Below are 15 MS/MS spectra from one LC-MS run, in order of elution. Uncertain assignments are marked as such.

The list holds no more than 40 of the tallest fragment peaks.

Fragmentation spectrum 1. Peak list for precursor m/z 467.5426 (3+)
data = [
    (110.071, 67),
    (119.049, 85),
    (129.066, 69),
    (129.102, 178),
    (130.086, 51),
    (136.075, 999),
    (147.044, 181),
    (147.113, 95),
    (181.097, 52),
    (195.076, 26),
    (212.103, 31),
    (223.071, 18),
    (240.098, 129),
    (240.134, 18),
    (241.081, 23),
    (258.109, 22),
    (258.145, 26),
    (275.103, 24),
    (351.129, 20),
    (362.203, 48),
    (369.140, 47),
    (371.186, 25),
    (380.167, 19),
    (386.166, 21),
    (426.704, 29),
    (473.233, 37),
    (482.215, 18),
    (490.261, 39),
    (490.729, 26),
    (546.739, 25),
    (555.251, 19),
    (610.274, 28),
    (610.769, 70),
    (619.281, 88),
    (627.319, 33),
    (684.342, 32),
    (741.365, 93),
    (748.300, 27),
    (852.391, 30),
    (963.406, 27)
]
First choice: YQQEQ(-nh3)GGHQSQK [65%] or YQQ(-nh3)EQGGHQSQK [10%]
Localization is not certain.
Peaks accounted for for the leading candidate:
110.07  imm(H)
129.10  y1-18
130.09  y1-17
136.08  imm(Y)
147.11  y1
223.07  int EQ(-nh3)-18
240.10  int QE-18
241.08  int EQ(-nh3)
258.11  int QE
258.15  y2-17
275.10  b2-17
351.13  int QEQ(-nh3)-18
362.20  y3
369.14  int QEQ(-nh3)
371.19  y7(2+)
380.17  int GGHQ
386.17  int QQE
426.70  y8(2+)
473.23  y4-17
482.22  y9-18(2+)
490.26  y4
546.74  y10-17(2+)
555.25  y10(2+)
610.27  y11-18(2+)
610.77  y11-17(2+)
619.28  y11(2+)
627.32  y5
684.34  y6
741.37  y7
852.39  y8

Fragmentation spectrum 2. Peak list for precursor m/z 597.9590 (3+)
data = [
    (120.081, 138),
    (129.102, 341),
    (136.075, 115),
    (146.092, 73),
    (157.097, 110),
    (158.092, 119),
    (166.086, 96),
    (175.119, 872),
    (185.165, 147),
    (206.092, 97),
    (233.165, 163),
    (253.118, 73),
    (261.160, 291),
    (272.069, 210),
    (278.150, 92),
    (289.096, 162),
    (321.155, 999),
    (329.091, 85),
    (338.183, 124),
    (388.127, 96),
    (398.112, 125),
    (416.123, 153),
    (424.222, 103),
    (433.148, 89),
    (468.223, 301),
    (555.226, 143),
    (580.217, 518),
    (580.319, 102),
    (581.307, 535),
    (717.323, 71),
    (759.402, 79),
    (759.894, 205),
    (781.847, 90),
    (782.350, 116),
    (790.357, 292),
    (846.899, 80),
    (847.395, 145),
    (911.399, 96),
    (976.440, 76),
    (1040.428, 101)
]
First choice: VLFSREEGQQQGEQ(deam)R [15%] or VLFSREEGQQ(deam)QGEQR [10%] or VLFSREEGQ(deam)QQGEQR [10%] or VLFSREEGQQQ(deam)GEQR [10%]
Localization is not certain.
Peaks accounted for for the leading candidate:
120.08  imm(F)
158.09  y1-17
175.12  y1
185.17  a2
781.85  y13-17(2+)
782.35  y13-17(2+) iso1
790.36  y13(2+)
846.90  y14(2+)
847.40  y14(2+) iso1

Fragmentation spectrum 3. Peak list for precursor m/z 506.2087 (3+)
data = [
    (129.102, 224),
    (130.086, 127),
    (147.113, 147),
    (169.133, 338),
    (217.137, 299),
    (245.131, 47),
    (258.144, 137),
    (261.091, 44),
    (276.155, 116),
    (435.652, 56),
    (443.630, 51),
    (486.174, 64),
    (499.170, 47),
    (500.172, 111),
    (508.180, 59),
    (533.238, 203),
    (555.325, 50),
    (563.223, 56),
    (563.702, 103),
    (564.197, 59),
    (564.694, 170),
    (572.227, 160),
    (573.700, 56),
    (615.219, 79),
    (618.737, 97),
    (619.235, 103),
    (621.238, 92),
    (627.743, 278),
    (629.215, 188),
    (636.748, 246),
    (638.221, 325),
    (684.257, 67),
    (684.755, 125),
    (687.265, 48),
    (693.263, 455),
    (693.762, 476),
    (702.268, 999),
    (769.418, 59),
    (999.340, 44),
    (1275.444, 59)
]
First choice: IMENQSEELEEK with a calcium ion in place of two protons (+37.947 Da); the site is not settled [90%]
Peaks accounted for:
129.10  y1-18
130.09  y1-17
147.11  y1
217.14  a2
245.13  b2
258.14  y2-18
261.09  int ME
276.16  y2
563.22  y9-18(2+)
572.23  y9(2+)
627.74  y10-18(2+)
636.75  y10(2+)
693.26  y11-18(2+)
693.76  y11-18(2+) iso1
702.27  y11(2+)
999.34  b8

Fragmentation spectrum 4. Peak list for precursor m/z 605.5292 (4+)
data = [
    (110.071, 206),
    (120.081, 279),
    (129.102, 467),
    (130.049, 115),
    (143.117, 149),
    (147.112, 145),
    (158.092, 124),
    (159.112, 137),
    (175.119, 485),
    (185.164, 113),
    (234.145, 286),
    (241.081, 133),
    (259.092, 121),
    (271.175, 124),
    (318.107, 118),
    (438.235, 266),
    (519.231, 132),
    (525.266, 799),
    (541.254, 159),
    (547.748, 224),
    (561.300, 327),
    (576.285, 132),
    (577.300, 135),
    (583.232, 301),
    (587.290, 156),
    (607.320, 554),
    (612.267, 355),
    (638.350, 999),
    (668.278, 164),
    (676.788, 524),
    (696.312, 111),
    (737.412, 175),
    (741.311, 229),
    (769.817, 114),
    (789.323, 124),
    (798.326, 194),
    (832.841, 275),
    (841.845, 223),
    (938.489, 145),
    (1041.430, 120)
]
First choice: KQ(deam)GQHQQEEEEEGGSVLSGFSK [30%] or KQGQHQ(deam)QEEEEEGGSVLSGFSK [25%] or KQGQHQQ(deam)EEEEEGGSVLSGFSK [20%] or KQGQ(deam)HQQEEEEEGGSVLSGFSK [20%]
Localization is not certain.
Source protein: Glycinin G4 (GY4, P02858)
Peaks accounted for for the leading candidate:
110.07  imm(H)
120.08  imm(F)
129.10  y1-18
147.11  y1
234.15  y2
241.08  int EE-18
259.09  int EE
438.24  y4
525.27  y5
547.75  b9(2+)
612.27  b10(2+)
638.35  y6
668.28  b11-17(2+)
676.79  b11(2+)
737.41  y7
741.31  b12(2+)
769.82  b13(2+)
789.32  b14-18(2+)
798.33  b14(2+)
832.84  b15-18(2+)
841.85  b15(2+)
938.49  y10

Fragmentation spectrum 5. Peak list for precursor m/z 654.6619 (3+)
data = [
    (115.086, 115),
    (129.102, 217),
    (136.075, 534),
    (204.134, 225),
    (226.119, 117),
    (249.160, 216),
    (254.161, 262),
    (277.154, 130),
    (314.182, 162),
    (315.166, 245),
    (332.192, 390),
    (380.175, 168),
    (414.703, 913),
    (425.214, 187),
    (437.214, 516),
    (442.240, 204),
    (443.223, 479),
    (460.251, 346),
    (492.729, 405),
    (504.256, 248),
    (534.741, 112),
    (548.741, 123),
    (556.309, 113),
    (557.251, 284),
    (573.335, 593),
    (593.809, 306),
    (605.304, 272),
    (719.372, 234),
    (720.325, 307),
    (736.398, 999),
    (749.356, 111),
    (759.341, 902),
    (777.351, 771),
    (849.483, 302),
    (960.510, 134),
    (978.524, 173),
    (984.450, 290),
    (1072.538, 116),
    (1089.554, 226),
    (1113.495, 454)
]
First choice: RPSYTN(-nh3)GPQEIYIQQGK [70%] or RPSYTNGPQ(-nh3)EIYIQQGK [5%]
Localization is not certain.
Peaks accounted for for the leading candidate:
129.10  y1-18
136.08  imm(Y)
204.13  y2
226.12  int PQ
249.16  int IY-28
254.16  b2
277.15  int IY
314.18  y3-18
315.17  y3-17
332.19  y3
380.18  b7(2+)
442.24  y4-18
443.22  y4-17
460.25  y4
492.73  b9(2+)
504.26  b4
548.74  b10-17(2+)
556.31  y5-17
557.25  b10(2+)
573.34  y5
593.81  y10-17(2+)
605.30  b5
719.37  y6-17
736.40  y6
759.34  b7
849.48  y7
960.51  y8-18
978.52  y8
984.45  b9
1089.55  y9-17
1113.50  b10

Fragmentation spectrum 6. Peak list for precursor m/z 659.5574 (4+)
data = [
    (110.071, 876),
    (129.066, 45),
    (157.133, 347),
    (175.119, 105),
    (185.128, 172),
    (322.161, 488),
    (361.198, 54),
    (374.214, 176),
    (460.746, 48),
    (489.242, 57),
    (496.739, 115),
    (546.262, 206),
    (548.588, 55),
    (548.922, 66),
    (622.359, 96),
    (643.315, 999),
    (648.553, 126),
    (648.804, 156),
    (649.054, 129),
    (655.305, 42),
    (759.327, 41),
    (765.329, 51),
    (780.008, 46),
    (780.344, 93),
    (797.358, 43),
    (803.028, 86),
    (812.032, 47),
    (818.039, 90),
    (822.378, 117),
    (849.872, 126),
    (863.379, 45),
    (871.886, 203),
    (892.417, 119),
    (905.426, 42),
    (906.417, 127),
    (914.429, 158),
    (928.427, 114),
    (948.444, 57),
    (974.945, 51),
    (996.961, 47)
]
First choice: AILTLVNNDDRDSYNLHPGDAQR with a calcium ion in place of two protons (+37.947 Da) (unlocalised) [40%]
Peaks accounted for:
110.07  imm(H)
157.13  a2
175.12  y1
185.13  b2
322.16  y6(2+)
374.21  y3
489.24  y4
546.26  y5
548.59  y14(3+)
548.92  y14(3+) iso1
643.32  y6
655.31  precursor-17(4+)
780.01  y20(3+)
780.34  y20(3+) iso1
822.38  y14(2+)
863.38  b15-17(2+)
871.89  b15(2+)
928.43  b16(2+)
996.96  b17(2+)

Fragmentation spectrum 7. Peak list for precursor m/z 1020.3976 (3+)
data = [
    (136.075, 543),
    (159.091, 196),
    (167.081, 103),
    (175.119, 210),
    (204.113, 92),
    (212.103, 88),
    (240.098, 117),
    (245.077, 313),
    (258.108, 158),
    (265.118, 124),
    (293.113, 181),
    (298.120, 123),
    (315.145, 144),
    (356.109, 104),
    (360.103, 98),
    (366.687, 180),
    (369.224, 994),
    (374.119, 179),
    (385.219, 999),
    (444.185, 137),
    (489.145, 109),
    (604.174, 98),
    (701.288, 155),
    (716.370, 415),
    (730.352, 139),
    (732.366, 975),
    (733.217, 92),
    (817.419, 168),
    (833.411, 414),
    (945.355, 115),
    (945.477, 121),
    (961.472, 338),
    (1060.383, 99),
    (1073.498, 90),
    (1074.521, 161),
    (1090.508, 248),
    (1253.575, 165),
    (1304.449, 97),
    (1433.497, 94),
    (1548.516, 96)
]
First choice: WQEQEDEDEDEDEEYEQTPSYP(ox)PR [25%] or WQEQEDEDEDEDEEYEQTPSYPP(ox)R [25%] or WQEQEDEDEDEDEEYEQTP(ox)SYPPR [25%]
Localization is not certain.
Peaks accounted for for the leading candidate:
136.08  imm(Y)
159.09  imm(W)
175.12  y1
240.10  int QE-18
245.08  int ED
258.11  int QE
265.12  int EY-28
293.11  int EY
298.12  b2-17
315.15  b2
356.11  int EDE-18
360.10  int DED
366.69  y6(2+)
374.12  int EDE
385.22  y3
444.19  b3
489.15  int EDED
701.29  b5
732.37  y6
833.41  y7
945.36  b7
961.47  y8
1060.38  b8
1073.50  y9-17
1090.51  y9
1253.58  y10
1304.45  b10
1433.50  b11
1548.52  b12

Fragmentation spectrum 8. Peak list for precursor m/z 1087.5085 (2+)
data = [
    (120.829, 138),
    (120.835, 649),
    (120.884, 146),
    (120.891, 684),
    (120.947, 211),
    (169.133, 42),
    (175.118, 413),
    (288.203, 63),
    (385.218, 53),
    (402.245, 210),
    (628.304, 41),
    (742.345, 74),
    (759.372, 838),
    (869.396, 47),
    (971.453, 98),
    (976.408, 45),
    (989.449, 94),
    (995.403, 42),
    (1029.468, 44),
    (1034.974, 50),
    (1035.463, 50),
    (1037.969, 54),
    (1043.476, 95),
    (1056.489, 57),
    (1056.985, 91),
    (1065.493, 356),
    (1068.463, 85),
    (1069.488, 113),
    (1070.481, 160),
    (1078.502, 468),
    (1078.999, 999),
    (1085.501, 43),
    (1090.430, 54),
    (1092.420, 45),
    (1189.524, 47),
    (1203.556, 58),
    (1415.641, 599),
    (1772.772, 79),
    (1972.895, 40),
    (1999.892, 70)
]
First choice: no peptide assigned

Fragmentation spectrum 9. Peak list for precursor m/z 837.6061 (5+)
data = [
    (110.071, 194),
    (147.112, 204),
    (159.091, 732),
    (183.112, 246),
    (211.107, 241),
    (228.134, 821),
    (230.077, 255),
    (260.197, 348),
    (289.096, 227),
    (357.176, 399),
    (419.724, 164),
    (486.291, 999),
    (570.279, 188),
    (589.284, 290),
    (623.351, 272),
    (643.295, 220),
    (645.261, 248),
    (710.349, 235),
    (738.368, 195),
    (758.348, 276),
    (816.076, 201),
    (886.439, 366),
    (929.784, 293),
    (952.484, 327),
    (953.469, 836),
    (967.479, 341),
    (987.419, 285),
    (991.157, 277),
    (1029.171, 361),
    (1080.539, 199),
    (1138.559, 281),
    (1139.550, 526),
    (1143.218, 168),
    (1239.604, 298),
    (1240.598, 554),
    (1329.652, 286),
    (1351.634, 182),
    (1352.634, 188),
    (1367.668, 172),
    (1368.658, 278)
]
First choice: LNEC(cam)QLNN(deam)LNALEPDHRVESEGGLIQTWNSQHPELK [55%] or LNEC(cam)QLN(deam)NLNALEPDHRVESEGGLIQTWNSQHPELK [25%] or LNEC(cam)QLNNLNALEPDHRVESEGGLIQTWN(deam)SQHPELK [5%]
Localization is not certain.
Peaks accounted for for the leading candidate:
110.07  imm(H)
147.11  y1
159.09  imm(W)
211.11  b2-17
228.13  b2
230.08  int NN(deam)
260.20  y2
289.10  int C(cam)Q
357.18  b3
419.72  y7(2+)
486.29  y4
623.35  y5
645.26  b5
758.35  b6
886.44  y23(3+)
952.48  y8
953.47  y17-18(2+)
987.42  b8
1138.56  y9
1239.60  y10
1352.63  b24(2+)
1367.67  y11

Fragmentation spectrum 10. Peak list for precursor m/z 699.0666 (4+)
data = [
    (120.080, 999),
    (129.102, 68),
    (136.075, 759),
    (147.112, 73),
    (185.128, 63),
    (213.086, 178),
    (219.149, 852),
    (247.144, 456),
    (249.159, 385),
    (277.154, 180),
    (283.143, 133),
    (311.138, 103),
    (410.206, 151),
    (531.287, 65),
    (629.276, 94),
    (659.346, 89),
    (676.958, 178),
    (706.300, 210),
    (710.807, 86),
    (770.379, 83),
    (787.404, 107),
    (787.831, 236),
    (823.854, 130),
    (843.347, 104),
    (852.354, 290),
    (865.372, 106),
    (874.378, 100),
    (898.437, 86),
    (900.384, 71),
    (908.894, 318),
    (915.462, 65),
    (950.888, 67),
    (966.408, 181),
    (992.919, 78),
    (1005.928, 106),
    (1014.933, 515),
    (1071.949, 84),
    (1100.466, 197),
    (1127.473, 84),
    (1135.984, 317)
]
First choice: none found

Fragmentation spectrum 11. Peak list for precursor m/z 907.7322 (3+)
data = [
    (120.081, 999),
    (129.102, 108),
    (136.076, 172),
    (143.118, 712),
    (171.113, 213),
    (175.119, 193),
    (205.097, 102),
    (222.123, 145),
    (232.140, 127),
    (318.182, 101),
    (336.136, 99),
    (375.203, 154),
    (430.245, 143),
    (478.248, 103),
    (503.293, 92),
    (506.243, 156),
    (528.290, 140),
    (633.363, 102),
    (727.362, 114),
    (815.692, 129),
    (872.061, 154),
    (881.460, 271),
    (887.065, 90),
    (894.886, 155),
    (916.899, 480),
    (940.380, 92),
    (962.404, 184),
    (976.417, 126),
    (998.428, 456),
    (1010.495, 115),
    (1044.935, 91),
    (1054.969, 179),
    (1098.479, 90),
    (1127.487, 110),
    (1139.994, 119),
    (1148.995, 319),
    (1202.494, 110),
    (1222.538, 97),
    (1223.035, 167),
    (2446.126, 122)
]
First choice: GIFGMIYP(ox)GC(cam)PSTFEEPQQPQQR, carrying a potassium ion in place of a proton (+37.956 Da) at an undetermined site [25%] or GIFGM(ox)IYPGC(cam)PSTFEEPQQPQQR with a potassium ion in place of a proton (+37.956 Da) (unlocalised) [10%]
Localization is not certain.
Peaks accounted for for the leading candidate:
120.08  imm(F)
136.08  imm(Y)
143.12  a2
171.11  b2
175.12  y1
205.10  int FG
318.18  b3
336.14  int FGM
375.20  b4
478.25  a5
506.24  b5
528.29  y4
881.46  y7
1010.50  y8

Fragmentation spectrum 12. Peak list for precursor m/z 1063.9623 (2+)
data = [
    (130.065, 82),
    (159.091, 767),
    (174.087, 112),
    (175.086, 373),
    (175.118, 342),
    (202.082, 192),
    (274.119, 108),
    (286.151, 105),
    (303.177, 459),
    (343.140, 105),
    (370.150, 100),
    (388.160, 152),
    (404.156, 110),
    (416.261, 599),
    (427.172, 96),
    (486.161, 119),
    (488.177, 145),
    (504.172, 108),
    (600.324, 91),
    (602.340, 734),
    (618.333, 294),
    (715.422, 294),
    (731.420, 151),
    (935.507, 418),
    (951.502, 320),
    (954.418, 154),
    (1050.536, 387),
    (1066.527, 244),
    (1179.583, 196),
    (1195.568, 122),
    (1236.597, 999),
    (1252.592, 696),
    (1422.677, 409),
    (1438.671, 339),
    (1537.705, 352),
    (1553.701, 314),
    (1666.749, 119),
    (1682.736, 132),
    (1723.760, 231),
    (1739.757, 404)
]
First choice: NSWGEDW(ox)GEDGYIWIQR [55%] or NSWGEDWGEDGYIW(ox)IQR [10%]
Localization is not certain.
Peaks accounted for for the leading candidate:
159.09  imm(W)
174.09  a2
175.12  y1
202.08  b2
274.12  int SW
286.15  y2-17
303.18  y2
370.15  b3-18
388.16  b3
416.26  y3
427.17  b4-18
488.18  int WGED
504.17  int GEDW(ox)
602.34  y4
715.42  y5
935.51  y7
954.42  y15-18(2+)
1050.54  y8
1179.58  y9
1236.60  y10
1438.67  y11
1553.70  y12
1682.74  y13
1739.76  y14

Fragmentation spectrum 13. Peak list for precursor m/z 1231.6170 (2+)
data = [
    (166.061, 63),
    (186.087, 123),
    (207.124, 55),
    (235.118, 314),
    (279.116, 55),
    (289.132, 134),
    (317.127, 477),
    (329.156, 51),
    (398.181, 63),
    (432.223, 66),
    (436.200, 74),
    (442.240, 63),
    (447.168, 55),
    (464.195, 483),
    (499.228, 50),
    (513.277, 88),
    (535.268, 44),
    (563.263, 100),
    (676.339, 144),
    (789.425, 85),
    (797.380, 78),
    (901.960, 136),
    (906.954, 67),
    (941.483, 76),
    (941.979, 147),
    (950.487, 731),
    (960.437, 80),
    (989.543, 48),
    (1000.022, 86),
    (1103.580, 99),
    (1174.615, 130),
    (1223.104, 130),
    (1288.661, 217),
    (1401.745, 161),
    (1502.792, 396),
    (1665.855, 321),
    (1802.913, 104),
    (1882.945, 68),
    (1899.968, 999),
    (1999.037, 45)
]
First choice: NAMFVPHYTLNANSIIYALN(-nh3)GR [70%]
Peaks accounted for:
186.09  b2
207.12  int PH-28
235.12  int PH
279.12  int MF
289.13  a3
317.13  b3
329.16  y3
398.18  int PHY
436.20  a4
442.24  y4
447.17  b4-17
464.20  b4
499.23  int PHYT
513.28  y5
535.27  a5
563.26  b5
676.34  y6
789.43  y7
797.38  b7
901.96  y16(2+)
941.48  y17-18(2+)
941.98  y17-17(2+)
950.49  y17(2+)
960.44  b8
989.54  y9
1000.02  y18(2+)
1103.58  y10
1174.62  y11
1223.10  precursor-17(2+)
1288.66  y12
1401.75  y13
1502.79  y14
1665.86  y15
1802.91  y16
1882.95  y17-17
1899.97  y17
1999.04  y18

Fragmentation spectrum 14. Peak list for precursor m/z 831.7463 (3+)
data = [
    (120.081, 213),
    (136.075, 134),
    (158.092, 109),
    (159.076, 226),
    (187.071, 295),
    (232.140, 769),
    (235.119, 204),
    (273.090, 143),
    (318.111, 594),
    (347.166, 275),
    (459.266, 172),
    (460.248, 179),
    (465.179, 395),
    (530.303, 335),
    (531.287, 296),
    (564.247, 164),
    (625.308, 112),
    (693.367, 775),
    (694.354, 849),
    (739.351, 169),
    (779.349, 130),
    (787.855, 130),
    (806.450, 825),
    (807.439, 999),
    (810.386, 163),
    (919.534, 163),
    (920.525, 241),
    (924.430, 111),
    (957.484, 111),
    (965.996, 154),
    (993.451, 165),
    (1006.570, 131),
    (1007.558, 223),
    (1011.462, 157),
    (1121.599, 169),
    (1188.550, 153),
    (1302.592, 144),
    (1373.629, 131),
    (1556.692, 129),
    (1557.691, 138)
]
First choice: N(deam)AMFVPHYNLNANSIIYALNGR [98%]
Peaks accounted for:
120.08  imm(F)
136.08  imm(Y)
158.09  y1-17
159.08  a2
187.07  b2
232.14  y2
235.12  int PH
318.11  b3
459.27  y4
465.18  b4
530.30  y5
564.25  b5
625.31  int PHYNL
693.37  y6
739.35  int PHYNLN
779.35  b14-17(2+)
787.86  b14(2+)
806.45  y7
919.53  y8
1006.57  y9
1188.55  b10
1302.59  b11
1373.63  b12
1556.69  b14-18
1557.69  b14-18 iso1

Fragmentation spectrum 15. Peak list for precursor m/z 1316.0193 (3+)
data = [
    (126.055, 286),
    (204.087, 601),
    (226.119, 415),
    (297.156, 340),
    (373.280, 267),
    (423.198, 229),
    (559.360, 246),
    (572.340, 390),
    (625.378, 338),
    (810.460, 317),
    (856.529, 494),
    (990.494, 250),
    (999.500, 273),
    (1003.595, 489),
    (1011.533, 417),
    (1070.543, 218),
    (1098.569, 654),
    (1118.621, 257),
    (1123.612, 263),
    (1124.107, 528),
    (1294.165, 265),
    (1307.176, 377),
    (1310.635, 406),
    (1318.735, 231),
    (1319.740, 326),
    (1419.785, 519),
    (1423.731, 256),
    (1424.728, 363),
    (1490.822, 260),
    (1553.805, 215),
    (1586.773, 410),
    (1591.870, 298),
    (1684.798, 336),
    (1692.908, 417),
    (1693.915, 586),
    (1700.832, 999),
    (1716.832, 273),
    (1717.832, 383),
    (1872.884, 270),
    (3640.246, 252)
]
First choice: LRQNIGQNSSPDIYNPQAGSITTATSLDFP(ox)ALWLLK [65%] or LRQNIGQNSSPDIYNPQAGSITTATSLDFPALW(ox)LLK [5%]
Localization is not certain.
Peaks accounted for for the leading candidate:
226.12  int PQ
297.16  int PQA
373.28  y3
559.36  y4
625.38  b5
810.46  b7
856.53  y7
1003.60  y8
1011.53  b9
1098.57  b10
1118.62  y9
1123.61  y21(2+)
1124.11  y21(2+) iso1
1310.64  b12
1318.74  y11
1319.74  y11 iso1
1419.79  y12
1423.73  b13
1424.73  y26(2+)
1490.82  y13
1586.77  b14
1591.87  y14
1692.91  y15
1693.92  y15 iso1
1700.83  b15

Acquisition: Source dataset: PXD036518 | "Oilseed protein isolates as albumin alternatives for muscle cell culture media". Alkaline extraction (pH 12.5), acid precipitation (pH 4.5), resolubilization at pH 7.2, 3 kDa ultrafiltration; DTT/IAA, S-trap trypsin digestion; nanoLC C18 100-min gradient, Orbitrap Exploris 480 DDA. Conditions of this sample: organism: Glycine max; material: soybean protein isolate; extract: alkaline extraction, acid precipitation, soluble at pH 7.2, ultrafiltration 3 kDa. The proteins were cleaved with trypsin. The measurements used Orbitrap Exploris 480 as the mass spectrometer and HCD for fragmentation.